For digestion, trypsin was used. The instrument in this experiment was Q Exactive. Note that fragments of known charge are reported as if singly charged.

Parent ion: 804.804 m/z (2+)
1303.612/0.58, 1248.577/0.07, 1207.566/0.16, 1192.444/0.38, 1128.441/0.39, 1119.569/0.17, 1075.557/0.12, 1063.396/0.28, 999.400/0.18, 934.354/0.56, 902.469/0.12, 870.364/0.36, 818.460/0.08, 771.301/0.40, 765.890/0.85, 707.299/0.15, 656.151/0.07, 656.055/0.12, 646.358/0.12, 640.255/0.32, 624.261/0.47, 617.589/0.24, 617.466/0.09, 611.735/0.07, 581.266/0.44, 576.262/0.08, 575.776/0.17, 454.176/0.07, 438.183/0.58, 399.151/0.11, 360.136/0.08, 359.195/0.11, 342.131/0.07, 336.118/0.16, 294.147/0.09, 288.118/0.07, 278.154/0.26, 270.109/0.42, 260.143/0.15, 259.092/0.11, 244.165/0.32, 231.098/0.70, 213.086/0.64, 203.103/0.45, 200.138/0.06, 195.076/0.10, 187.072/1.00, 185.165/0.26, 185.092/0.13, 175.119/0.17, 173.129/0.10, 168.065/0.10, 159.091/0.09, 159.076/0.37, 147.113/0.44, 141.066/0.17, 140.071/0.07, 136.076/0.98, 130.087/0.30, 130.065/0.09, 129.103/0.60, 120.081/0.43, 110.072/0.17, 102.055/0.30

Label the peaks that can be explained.
- 187.072: b(2)
- 136.076: imm(Y)
- 129.103: y(1)-H2O
- 438.183: y(3)
- 934.354: y(6)
- 624.261: y(4)
- 147.113: y(1)
- 270.109: b(3)-H2O
- 771.301: y(5)
- 1128.441: y(8)-CH4SO
- 1192.444: y(8)
- 159.076: a(2)
- 870.364: y(6)-CH4SO
- 130.087: y(1)-NH3
- 102.055: imm(E)
- 1063.396: y(7)
- 278.154: y(2)
- 999.400: y(7)-CH4SO
- 260.143: y(2)-H2O
- 707.299: y(5)-CH4SO
- 399.151: b(4)-H2O
- 159.091: imm(W)
- 360.136: int ETE
- 288.118: b(3)
- 342.131: int ETE-H2O

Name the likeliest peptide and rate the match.
GETEEEYM[Oxidation]WC[Carbamidomethyl]MK
Match probability: 98%

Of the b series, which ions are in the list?
b2 and b3.

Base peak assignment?
m/z 187.072 = b(2); the first 2 residues (GE), charge 1+.